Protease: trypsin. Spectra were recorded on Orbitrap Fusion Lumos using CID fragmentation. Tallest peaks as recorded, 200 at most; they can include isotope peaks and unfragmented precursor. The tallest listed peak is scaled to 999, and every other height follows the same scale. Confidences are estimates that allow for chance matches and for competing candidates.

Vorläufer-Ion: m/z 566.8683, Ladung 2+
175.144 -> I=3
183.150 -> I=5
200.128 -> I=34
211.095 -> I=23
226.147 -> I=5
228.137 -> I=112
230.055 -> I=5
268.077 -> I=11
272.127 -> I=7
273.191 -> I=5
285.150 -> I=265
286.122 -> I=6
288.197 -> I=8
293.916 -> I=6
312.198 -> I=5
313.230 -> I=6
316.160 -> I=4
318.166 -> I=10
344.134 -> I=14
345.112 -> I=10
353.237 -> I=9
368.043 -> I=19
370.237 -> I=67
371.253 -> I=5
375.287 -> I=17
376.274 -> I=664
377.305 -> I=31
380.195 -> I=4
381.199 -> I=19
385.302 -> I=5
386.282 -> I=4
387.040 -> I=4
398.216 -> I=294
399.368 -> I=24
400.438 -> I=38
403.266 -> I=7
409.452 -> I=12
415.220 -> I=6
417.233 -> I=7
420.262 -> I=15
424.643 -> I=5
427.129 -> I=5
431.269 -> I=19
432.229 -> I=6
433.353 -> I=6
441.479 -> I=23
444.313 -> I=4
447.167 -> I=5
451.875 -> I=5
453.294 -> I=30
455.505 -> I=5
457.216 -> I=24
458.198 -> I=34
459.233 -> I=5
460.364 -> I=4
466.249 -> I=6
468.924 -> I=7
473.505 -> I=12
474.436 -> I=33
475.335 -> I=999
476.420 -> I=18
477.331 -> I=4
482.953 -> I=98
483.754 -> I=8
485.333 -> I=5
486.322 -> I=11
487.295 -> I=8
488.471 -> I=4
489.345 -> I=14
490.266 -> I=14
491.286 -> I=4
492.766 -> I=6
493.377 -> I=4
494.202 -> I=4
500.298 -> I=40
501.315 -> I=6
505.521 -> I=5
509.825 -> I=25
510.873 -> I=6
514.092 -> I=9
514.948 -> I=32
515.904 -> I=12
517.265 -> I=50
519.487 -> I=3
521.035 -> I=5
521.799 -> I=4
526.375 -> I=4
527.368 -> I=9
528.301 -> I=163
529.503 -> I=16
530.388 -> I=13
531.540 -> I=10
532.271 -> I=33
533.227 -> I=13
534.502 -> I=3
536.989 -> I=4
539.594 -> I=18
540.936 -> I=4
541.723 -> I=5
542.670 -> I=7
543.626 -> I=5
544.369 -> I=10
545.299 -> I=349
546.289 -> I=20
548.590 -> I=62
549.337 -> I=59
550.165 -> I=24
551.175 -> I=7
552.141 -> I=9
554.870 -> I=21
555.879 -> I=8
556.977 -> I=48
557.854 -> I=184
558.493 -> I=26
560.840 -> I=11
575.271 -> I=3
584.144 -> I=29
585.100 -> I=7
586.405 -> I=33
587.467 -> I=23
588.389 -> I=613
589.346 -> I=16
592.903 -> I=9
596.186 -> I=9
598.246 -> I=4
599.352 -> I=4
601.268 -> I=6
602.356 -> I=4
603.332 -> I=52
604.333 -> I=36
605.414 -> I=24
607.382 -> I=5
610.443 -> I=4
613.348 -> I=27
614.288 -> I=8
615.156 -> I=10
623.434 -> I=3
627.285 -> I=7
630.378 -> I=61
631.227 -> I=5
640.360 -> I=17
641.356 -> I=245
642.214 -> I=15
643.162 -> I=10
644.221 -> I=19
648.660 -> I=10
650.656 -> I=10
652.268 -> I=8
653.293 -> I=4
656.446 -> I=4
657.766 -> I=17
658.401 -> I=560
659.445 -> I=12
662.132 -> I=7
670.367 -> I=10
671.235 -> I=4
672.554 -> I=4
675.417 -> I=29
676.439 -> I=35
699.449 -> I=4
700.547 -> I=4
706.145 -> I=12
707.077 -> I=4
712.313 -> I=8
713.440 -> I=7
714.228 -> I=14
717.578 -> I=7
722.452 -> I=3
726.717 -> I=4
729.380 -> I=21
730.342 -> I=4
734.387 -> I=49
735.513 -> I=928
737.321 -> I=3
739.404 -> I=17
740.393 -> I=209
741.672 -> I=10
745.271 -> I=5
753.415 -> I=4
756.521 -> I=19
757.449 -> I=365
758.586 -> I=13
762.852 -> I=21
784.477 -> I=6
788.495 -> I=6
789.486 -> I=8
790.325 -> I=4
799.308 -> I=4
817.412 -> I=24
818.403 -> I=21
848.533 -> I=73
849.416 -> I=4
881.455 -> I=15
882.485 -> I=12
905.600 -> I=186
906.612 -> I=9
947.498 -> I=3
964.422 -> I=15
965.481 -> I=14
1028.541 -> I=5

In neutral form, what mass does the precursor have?
1131.722 Da, obtained as 2 × (m/z − 1.00728).

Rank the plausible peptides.
#1 NLGLFIVK(+229.16) 98%

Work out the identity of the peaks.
{"228.137": "b2+", "285.150": "b3+", "376.274": "y1+", "381.199": "b4-NH3+", "453.294": "y6++", "475.335": "y2+", "501.315": "y7-NH3++", "509.825": "y7++", "528.301": "b5-NH3+", "545.299": "b5+", "557.854": "p-H2O++", "640.360": "b6-H2O+", "641.356": "b6-NH3+", "658.401": "b6+", "735.513": "y4+", "757.449": "b7+", "905.600": "y6+", "906.612": "y6+ iso1"}

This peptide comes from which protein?
CCA tRNA nucleotidyltransferase 1, mitochondrial (TRNT1, Q96Q11), residues 321 to 328.

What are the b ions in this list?
b2, b3, b5, b6 and b7.

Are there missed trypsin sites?
No, none.